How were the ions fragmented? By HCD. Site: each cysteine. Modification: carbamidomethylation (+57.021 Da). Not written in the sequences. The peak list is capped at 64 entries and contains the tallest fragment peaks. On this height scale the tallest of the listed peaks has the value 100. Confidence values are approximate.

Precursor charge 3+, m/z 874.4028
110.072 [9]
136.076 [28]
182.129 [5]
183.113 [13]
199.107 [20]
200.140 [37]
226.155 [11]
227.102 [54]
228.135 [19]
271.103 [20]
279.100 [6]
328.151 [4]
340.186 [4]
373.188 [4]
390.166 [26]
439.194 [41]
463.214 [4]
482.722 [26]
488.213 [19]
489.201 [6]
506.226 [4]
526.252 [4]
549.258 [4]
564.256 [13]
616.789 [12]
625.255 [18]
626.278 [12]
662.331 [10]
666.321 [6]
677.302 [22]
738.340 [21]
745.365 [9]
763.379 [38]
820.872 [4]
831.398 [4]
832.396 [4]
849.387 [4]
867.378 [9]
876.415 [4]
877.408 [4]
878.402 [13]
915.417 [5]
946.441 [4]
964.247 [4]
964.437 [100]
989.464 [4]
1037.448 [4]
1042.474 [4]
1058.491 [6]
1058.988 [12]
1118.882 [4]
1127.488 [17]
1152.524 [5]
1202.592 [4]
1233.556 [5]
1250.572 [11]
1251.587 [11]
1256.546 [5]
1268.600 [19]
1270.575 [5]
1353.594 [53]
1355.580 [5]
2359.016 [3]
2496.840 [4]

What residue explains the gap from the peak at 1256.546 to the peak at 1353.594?
Peak-to-peak difference 97.048; matches proline (P), residue mass 97.053.

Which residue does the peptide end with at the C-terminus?
Asparagine, N.

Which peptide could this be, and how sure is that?
QVYDPKYCLTPEYPELGEPAHN[Deamidated] (confidence 0.99)

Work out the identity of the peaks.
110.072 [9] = imm(H)
136.076 [28] = imm(Y)
182.129 [5] = ?
183.113 [13] = ?
199.107 [20] = int. TP
200.140 [37] = a2
226.155 [11] = int. PK
227.102 [54] = int. PE
228.135 [19] = b2
271.103 [20] = y2
279.100 [6] = int. YD
328.151 [4] = int. TPE
340.186 [4] = int. PEL
373.188 [4] = b3-18
390.166 [26] = int. PEY
439.194 [41] = y4
463.214 [4] = ?
482.722 [26] = y9^2+
488.213 [19] = b4-18
489.201 [6] = b4-17
506.226 [4] = b4
526.252 [4] = int. PELGE
549.258 [4] = ?
564.256 [13] = y10^2+
616.789 [12] = ?
625.255 [18] = y6
626.278 [12] = ?
662.331 [10] = int. PKYCL
666.321 [6] = ?
677.302 [22] = y12^2+
738.340 [21] = y7
745.365 [9] = ?
763.379 [38] = int. PKYCLT
820.872 [4] = b13-17^2+
831.398 [4] = ?
832.396 [4] = ?
849.387 [4] = ?
867.378 [9] = y8
876.415 [4] = b7-18
877.408 [4] = b7-17
878.402 [13] = ?
915.417 [5] = ?
946.441 [4] = ?
964.247 [4] = ?
964.437 [100] = y9
989.464 [4] = ?
1037.448 [4] = b8-17
1042.474 [4] = ?
1058.491 [6] = y18^2+
1058.988 [12] = y18^2+ M+1
1118.882 [4] = ?
1127.488 [17] = y10
1152.524 [5] = ?
1202.592 [4] = ?
1233.556 [5] = ?
1250.572 [11] = b10-18
1251.587 [11] = b10-17
1256.546 [5] = y11
1268.600 [19] = b10
1270.575 [5] = ?
1353.594 [53] = y12
1355.580 [5] = ?
2359.016 [3] = ?
2496.840 [4] = ?

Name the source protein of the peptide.
Calponin-1 (CNN1, P51911), residues 266 to 287.

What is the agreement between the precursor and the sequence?
m/z (calc) = 874.4003; error = +2.8 ppm.

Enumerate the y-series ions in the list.
y2, y4, y6, y7, y8, y9, y10, y11, y12 and y18.